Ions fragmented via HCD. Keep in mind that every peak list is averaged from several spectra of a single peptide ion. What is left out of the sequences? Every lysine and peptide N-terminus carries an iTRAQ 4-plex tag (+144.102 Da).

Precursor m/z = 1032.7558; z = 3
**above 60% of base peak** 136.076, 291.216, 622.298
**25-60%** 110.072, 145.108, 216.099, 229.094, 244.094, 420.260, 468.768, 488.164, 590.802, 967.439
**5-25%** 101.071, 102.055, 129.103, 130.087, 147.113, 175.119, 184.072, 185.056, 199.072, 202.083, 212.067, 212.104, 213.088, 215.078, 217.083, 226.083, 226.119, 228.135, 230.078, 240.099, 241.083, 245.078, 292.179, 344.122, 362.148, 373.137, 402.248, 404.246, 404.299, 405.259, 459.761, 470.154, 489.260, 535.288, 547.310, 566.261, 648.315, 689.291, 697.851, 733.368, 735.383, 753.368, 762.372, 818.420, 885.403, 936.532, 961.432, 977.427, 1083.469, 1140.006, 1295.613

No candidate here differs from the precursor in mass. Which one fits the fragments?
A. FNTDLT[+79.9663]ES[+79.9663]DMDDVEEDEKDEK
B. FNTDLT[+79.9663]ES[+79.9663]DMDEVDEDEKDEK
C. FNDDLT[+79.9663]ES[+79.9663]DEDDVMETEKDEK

B; FNTDLT[+79.9663]ES[+79.9663]DMDEVDEDEKDEK. The b and y ions that match come to 12 for A, 14 for B and 7 for C.

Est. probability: 99%
Ions assigned:
- 102.055: immonium E
- 145.108: intact tag
- 291.216: y1
- 292.179: b1
- 402.248: y2-H2O
- 404.246: y4 2+
- 420.260: y2
- 459.761: y5-H2O 2+
- 468.768: y5 2+
- 489.260: b3-H2O
- 535.288: y3
- 590.802: y7 2+
- 622.298: b4
- 648.315: y8 2+
- 697.851: y9 2+
- 735.383: b5
- 753.368: y10-H2O 2+
- 762.372: y10 2+
- 818.420: b6-H3PO4
- 885.403: y12 2+
- 936.532: y5
- 977.427: y14-H3PO4 2+